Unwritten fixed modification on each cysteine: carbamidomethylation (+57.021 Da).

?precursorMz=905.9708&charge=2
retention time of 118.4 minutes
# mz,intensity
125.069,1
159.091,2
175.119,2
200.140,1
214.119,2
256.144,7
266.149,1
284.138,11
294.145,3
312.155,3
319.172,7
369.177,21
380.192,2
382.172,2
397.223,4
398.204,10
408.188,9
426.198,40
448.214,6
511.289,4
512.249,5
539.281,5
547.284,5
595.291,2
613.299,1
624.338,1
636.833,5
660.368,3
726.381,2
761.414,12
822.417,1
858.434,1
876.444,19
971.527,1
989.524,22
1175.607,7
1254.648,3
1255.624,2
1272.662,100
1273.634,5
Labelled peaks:
imm W 159.091
y1 175.119
VGG internal 214.119
PW-CO internal 256.144
PW internal 284.138
b3-H2O 294.145
b3 312.155
y3 319.172
b4 369.177
LPW internal 397.223
a5 398.204
b5-H2O 408.188
b5 426.198
y4 448.214
a6 511.289
PWLD internal 512.249
b6 539.281
y5 547.284
PWLDT internal 613.299
y11^2 636.833
y6 660.368
PWLDTL internal 726.381
y7 761.414
b8 822.417
y8-H2O 858.434
y8 876.444
y9 989.524
y10 1175.607
y11-H2O 1254.648
y11-NH3 1255.624
y11 1272.662
Call: (pyro)-QTVGGLPWLDTLVEGSR
Estimated probability: 0.99
PTMs: cyclisation to pyroglutamate on the N-terminus
Calculated mass: 1809.9261 Da
Error: +0.5 ppm
Share of listed intensity explained: 95%
Bond coverage: 13 of 16
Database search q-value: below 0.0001
Protein match: CENP-V/GFA domain-containing protein (SMACR_02294, A0A8S8ZJ60)
Neutral mass: 1809.927 Da
Order taken from the database: Q1-V3, G15-S16

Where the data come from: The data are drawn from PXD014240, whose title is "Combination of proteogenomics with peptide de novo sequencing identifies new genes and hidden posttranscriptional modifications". The biological material was derived from Sordaria macrospora. Conditions of this sample: strain: R19027 (wild type); genotype: wild type; genome: PRJNA391581; material: mycelium; time: 7 days; medium: BMM liquid medium; method: trypsin digestion, pH 8. Digestion of the proteins employed trypsin.